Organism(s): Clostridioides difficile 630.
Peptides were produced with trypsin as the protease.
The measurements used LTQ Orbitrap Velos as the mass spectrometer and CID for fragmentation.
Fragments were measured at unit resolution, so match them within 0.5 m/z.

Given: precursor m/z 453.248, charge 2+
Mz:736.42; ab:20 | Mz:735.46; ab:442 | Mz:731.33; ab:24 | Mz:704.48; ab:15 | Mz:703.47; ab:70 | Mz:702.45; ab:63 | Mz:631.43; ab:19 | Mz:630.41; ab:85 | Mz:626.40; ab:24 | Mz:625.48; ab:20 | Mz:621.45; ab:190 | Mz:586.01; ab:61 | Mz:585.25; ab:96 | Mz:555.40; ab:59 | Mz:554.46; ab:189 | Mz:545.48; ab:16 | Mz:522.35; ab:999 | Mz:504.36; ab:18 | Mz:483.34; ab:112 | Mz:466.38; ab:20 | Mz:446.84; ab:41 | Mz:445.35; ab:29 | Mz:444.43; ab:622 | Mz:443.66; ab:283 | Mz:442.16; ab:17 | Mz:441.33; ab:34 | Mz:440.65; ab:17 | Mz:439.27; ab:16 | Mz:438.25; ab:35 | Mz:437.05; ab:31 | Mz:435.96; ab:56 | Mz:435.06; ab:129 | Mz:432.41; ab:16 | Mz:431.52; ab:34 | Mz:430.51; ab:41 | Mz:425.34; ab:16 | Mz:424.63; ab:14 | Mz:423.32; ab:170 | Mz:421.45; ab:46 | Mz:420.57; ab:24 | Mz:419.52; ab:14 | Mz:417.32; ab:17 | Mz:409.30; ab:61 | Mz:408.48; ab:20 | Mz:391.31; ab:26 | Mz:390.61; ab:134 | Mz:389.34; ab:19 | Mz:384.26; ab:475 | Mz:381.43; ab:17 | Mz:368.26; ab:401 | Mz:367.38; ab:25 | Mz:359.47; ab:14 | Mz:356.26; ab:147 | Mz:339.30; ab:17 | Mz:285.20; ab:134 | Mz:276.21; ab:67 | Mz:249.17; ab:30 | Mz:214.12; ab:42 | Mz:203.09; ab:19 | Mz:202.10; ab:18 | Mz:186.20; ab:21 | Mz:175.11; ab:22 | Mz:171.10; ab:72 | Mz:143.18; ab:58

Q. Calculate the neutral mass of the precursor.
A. Result 904.481 Da; calc: (m/z − 1.00728) × 2.

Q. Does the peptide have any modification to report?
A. Yes. Modification entry: oxidation on M6.

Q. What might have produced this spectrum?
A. GINVVM(ox)TR
Estimated confidence: 0.99

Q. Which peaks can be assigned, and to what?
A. 522.35 = y4; 444.43 = precursor-18^2; 384.26 = b4; 735.46 = y6; 368.26 = y6^2; 621.45 = y5; 423.32 = y3; 356.26 = a4; 285.20 = b3; 483.34 = b5; 630.41 = b6; 171.10 = b2; 703.47 = a7; 276.21 = y2; 143.18 = a2; 731.33 = b7; 175.11 = y1; 736.42 = y6 iso1; 631.43 = b6 iso1